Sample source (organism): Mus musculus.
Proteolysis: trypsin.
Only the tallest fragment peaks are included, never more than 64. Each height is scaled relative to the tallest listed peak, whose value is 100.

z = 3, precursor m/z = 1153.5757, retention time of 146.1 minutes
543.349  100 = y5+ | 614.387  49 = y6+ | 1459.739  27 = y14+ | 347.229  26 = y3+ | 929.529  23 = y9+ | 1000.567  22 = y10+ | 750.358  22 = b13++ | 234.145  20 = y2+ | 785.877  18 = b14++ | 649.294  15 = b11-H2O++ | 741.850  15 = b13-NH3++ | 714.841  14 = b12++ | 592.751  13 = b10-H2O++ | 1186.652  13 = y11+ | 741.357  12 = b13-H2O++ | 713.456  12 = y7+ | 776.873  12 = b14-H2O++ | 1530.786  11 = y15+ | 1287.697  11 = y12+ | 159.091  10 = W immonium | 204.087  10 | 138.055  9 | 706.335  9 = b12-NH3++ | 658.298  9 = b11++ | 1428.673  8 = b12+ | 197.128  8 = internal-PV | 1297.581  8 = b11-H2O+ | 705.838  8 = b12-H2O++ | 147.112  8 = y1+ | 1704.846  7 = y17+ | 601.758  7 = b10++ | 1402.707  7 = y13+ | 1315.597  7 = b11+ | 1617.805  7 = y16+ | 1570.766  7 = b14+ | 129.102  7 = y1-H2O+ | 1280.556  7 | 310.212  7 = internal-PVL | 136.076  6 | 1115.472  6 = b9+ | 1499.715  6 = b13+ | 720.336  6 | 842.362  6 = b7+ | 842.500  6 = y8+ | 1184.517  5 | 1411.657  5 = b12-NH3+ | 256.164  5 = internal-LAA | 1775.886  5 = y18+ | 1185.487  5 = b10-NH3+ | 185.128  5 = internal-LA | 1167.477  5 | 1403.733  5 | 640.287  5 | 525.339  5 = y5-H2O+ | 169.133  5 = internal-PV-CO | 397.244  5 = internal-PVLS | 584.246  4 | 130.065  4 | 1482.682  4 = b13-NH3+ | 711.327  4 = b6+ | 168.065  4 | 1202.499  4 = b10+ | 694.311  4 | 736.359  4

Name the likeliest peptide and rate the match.
QHTASWMC[Carbamidomethyl]LSLLAALASSAGDTWASEVAPVLSK
Probability: 0.99
Other candidates: nothing close

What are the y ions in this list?
y1, y2, y3, y5, y6, y7, y8, y9, y10, y11, y12, y13, y14, y15, y16, y17 and y18.